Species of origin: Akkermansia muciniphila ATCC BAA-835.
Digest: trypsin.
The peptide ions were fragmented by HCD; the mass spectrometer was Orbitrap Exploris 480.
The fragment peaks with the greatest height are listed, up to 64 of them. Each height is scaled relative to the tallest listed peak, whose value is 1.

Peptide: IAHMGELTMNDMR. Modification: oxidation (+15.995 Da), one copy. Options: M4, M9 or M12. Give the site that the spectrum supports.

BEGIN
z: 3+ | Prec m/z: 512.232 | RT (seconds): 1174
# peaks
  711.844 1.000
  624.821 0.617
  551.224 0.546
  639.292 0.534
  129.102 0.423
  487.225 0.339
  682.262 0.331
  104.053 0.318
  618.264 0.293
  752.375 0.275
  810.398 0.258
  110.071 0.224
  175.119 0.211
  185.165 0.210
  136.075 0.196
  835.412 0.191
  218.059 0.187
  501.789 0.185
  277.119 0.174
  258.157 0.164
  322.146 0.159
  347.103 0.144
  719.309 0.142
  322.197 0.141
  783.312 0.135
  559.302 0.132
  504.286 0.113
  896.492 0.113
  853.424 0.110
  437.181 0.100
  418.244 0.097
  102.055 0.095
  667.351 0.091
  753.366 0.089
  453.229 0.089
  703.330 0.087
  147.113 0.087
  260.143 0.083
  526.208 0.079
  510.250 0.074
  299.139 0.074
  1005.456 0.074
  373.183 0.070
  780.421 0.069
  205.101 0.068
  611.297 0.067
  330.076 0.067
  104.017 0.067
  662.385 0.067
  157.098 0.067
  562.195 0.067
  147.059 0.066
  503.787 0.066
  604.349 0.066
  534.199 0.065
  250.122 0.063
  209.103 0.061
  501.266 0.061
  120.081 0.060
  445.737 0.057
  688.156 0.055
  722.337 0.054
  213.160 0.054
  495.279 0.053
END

Site = M12; peptide = IAHMGELTMNDM[Oxidation]R. Take y3 at 437.181 and y4 at 551.224: this evidence fits M12 and not M9. Ion evidence (y4 at 551.224, b6 at 639.292 and y5 at 682.262) fits M12, not M4.

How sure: confident, 99%
Marked peaks: [(102.055, "imm E"), (104.053, "imm M"), (110.071, "imm H"), (175.119, "y1"), (258.157, "y2-CH4SO"), (373.183, "y3-CH4SO"), (437.181, "y3"), (453.229, "b4"), (487.225, "y4-CH4SO"), (510.250, "b5"), (534.199, "y4-NH3"), (551.224, "y4"), (611.297, "a6"), (618.264, "y5-CH4SO"), (639.292, "b6"), (682.262, "y5"), (719.309, "y6-CH4SO"), (752.375, "b7"), (783.312, "y6"), (835.412, "b8-H2O"), (853.424, "b8")]